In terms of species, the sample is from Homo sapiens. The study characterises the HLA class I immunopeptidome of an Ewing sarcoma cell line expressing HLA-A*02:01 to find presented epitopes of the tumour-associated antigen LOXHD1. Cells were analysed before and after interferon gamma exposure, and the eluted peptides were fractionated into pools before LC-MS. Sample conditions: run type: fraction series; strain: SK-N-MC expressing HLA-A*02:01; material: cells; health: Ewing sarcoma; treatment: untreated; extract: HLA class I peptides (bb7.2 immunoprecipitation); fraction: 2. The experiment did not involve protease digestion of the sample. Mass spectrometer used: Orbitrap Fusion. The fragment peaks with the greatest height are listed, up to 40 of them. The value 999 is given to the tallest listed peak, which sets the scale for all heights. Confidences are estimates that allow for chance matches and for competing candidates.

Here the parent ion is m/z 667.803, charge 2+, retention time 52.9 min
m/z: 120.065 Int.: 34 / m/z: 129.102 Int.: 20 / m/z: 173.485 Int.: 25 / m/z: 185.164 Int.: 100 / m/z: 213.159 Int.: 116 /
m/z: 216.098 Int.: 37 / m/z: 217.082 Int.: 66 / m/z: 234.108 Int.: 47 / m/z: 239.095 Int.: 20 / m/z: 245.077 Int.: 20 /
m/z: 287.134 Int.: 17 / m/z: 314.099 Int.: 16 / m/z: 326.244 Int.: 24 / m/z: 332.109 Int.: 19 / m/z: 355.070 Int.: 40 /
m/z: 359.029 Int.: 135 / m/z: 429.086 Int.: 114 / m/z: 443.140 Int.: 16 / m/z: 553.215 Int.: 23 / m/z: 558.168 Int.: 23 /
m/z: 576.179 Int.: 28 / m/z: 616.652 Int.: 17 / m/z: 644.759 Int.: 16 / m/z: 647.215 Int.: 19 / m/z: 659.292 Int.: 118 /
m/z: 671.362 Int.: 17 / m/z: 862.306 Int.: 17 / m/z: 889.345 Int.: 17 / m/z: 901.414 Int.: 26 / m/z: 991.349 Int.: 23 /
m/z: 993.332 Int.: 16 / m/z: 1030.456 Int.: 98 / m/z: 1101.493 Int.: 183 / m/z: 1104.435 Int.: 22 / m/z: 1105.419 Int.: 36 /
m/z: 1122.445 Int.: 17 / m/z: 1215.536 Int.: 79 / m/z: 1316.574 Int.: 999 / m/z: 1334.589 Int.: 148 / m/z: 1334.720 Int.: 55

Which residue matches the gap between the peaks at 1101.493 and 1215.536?
The residue matching the gap of 114.043 is asparagine (N), residue mass 114.043.

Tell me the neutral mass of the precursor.
1333.591 Da, which is the difference m/z − 1.00728 multiplied by 2.

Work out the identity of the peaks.
- 120.065: y(1)
- 234.108: y(2)
- 1122.445: y(10)
- 213.159: b(2)
- 326.244: b(3)
- 671.362: b(6)
- 901.414: b(8)
- 1030.456: b(9)
- 1101.493: b(10)
- 1215.536: b(11)
- 216.098: y(2)-H2O
- 217.082: y(2)-NH3
- 287.134: y(3)-H2O
- 647.215: y(6)-NH3
- 862.306: y(8)-H2O
- 991.349: y(9)-H2O
- 1104.435: y(10)-H2O
- 1105.419: y(10)-NH3
- 185.164: a(2)
- 659.292: parent-NH3²⁺
- 1334.589: parent
- 314.099: internal DTD-H2O
- 332.109: internal DTD

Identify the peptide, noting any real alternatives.
  VLIEDTDDEANT (prob. 0.99)

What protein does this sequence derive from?
Solute carrier family 53 member 1 (XPR1, Q9UBH6), residues 685 to 696.

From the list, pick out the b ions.
b2, b3, b6, b8, b9, b10 and b11.

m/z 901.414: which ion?
Ion: b(8). m/z: 901.414. Corresponds to the first 8 residues (VLIEDTDD), charge 1+.

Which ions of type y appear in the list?
y1, y2 and y10.